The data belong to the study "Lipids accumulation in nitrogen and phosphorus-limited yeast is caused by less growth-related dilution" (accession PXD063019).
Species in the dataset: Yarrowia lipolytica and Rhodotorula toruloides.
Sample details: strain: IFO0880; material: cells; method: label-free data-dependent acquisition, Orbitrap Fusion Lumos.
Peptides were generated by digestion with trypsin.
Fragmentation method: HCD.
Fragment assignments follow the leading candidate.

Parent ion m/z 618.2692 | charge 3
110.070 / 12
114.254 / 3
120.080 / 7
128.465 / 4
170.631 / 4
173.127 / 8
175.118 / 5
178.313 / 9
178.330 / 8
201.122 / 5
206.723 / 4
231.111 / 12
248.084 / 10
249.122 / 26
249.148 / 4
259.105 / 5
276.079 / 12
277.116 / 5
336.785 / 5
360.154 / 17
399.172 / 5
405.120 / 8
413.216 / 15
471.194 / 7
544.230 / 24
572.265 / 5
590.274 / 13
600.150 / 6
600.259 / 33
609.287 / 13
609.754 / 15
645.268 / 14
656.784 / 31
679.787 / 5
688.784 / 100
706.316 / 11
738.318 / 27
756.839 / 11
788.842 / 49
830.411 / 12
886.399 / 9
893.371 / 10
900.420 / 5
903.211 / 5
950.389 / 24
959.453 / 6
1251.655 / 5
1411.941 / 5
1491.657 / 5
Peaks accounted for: 175.118 [y1 +R], 893.371 [y7], 950.389 [y8 +G], 544.230 [y9++ +H], 609.754 [y10++ +M], 645.268 [y11++ +A], 688.784 [y12++ +S], 738.318 [y13++ +V], 788.842 [y14++ +T], 277.116 [b2 +EF], 886.399 [y8-CH4SO], 656.784 [y12-CH4SO++], 706.316 [y13-CH4SO++], 756.839 [y14-CH4SO++], 259.105 [b2-H2O], 360.154 [b3-H2O], 249.122 [a2], 173.127 [internal TV-CO], 201.122 [internal TV], 110.070 [imm(H)], 120.080 [imm(F)]
Peptide: EFTVSAMHGDM[Oxidation]EQAQR, probability 99%
Modified residues: oxidation on M11
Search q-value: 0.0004
Precursor neutral mass: 1851.786 Da
Order taken from the database: E1-F2, D10-Q15